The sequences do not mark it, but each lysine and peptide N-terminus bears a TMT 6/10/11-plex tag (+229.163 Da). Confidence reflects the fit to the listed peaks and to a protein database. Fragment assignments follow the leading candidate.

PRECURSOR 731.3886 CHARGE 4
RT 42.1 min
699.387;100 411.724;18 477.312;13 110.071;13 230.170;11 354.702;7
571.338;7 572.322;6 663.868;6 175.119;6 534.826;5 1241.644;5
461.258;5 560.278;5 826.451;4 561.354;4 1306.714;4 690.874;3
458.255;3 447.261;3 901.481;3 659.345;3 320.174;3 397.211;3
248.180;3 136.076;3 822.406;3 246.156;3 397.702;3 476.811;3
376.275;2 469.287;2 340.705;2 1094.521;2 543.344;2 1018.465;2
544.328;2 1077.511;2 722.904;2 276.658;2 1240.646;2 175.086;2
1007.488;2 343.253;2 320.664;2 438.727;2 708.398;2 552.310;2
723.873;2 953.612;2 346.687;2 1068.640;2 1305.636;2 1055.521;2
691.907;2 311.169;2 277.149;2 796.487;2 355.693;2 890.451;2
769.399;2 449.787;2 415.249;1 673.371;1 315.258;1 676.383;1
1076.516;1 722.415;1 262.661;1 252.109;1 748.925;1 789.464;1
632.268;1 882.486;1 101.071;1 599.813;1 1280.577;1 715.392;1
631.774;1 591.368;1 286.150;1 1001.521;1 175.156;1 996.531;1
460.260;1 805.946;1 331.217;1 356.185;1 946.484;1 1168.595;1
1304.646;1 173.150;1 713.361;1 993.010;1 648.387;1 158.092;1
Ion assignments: y(1) +K = 376.275 | y(4) +GYK = 953.612 | y(4)²⁺ = 477.312 | y(5) +N[Deamidated] = 1068.640 | y(5)²⁺ = 534.826 | y(6)²⁺ +I = 591.368 | y(7)²⁺ +N = 648.387 | y(8)²⁺ +S = 691.907 | y(9)²⁺ +N = 748.925 | y(10)²⁺ +N = 805.946 | y(13)²⁺ +YNN = 1001.521 | b(2) +NN = 458.255 | b(3) +I = 571.338 | b(4) +H = 708.398 | b(4)²⁺ = 354.702 | b(5)²⁺ +N = 411.724 | b(6)²⁺ +V = 461.258 | b(8)²⁺ +YN = 599.813 | y(13)-NH3²⁺ = 993.010 | a(3) = 543.344 | H immonium = 110.071 | Y immonium = 136.076 | cleaved tag = 230.170
Suggested sequence: NNIHNVYNNNNSNIN[Deamidated]GYKK - 99%
Modifications: deamidation on N15; Precursor error: -3.4 ppm; Bonds covered: 14 of 18; Observed mass: 2921.525 Da; Residues whose order the peaks leave open: N1-N2, Y7-N8, G16-K18

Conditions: The biological source of the sample is Plasmodium falciparum. Conditions of this sample: material: schizont-infected erythrocytes; genotype: PfAIP-2xFKBP-GFP with mCherry-FRB-BirA* ligase; extract: streptavidin enrichment of biotinylated proteins; method: TMT labelling, nanoLC-MS/MS Q Exactive Plus, positive DDA; mixed samples: rapalog-treated and untreated. The proteins were cleaved with trypsin.